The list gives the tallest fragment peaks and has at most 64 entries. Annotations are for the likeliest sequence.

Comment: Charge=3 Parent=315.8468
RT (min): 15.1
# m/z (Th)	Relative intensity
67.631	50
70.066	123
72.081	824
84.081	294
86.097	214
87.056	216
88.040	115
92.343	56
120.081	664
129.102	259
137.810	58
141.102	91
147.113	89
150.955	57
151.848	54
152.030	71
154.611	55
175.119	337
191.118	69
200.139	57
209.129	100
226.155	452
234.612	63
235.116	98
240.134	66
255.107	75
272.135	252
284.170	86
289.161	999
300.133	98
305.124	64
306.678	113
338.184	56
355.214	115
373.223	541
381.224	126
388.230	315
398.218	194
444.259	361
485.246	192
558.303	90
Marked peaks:
* 175.119 = y1
* 289.161 = y2
* 388.230 = y3
* 226.155 = b2
* 373.223 = b3
* 444.259 = b4
* 558.303 = b5
* 272.135 = y2-17
* 485.246 = y4-17
* 209.129 = b2-17
* 355.214 = b3-18
* 70.066 = imm(P)
* 72.081 = imm(V)
* 84.081 = imm(K-17)
* 87.056 = imm(N)
* 120.081 = imm(F)
Assignment: KPFANVNR (confident)
Theoretical neutral mass: 944.5192 Da | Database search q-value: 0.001 | Source protein: Elongation factor 1-gamma (PSYICH_LOCUS10838, A0A9P0D676) | Measured neutral mass: 944.519 Da | Residues the ladder does not order: K1-P2

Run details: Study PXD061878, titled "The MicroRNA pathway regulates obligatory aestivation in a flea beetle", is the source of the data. The sample derives from Psylliodes chrysocephalus. The study asks whether the microRNA pathway regulates obligatory summer dormancy (aestivation) in the cabbage stem flea beetle. Female adults fed dsRNA against Dicer-1 and Drosha, or control dsRNA against GFP, were sampled before aestivation (5 days) and during aestivation (15 days), with controls also at 30 days. Whole-body proteomes were compared by label-free quantification. Sample details: material: whole body, adult females (pool of 4). Proteolysis: trypsin. Mass spectrometer: Q Exactive. Fragmentation method: HCD.